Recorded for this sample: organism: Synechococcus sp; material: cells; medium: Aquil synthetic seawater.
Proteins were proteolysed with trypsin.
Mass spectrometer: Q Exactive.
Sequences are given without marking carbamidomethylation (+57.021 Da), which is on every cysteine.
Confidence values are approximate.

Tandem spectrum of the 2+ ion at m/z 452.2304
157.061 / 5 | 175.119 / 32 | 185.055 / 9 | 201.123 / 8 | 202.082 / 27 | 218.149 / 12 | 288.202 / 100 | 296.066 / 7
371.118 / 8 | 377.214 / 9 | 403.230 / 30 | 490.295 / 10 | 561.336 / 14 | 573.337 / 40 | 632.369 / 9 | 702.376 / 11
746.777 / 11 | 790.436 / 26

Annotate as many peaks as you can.
y2 (288.202); y5 (573.337); y1 (175.119); y3 (403.230); b2 (202.082); y6 (702.376); b2-NH3 (185.055); b4-NH3 (371.118)

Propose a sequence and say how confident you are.
#1 SNEGIDLR (0.99)